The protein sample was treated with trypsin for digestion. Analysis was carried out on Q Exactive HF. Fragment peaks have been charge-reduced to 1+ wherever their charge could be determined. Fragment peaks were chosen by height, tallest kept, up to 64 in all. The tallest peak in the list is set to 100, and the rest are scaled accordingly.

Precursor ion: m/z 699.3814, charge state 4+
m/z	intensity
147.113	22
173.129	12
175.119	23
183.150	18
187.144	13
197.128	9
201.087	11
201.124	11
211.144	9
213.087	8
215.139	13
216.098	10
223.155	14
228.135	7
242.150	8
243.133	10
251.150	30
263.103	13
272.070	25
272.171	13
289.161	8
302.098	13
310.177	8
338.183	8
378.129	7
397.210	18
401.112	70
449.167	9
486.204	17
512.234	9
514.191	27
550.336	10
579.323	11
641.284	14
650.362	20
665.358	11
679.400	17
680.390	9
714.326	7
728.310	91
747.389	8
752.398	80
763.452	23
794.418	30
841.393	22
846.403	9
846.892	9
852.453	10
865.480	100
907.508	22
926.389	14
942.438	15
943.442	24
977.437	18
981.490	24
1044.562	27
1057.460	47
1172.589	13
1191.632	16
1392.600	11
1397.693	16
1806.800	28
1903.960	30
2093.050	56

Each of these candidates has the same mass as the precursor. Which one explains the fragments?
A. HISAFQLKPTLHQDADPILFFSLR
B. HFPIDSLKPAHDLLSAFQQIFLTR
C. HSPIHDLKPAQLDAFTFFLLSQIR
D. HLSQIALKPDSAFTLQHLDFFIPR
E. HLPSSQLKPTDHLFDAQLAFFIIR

Which one? D, HLSQIALKPDSAFTLQHLDFFIPR. How many b and y ions match? 3 for A, 1 for B, 2 for C, 12 for D and 2 for E.

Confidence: 99%
Assignments:
175.119	y_1
272.171	y_2
679.400	y_5
794.418	y_6
907.508	y_7
1044.562	y_8
1903.960	y_16
251.150	b_2
338.183	b_3
579.323	b_5
650.362	b_6
763.452	b_7
223.155	a_2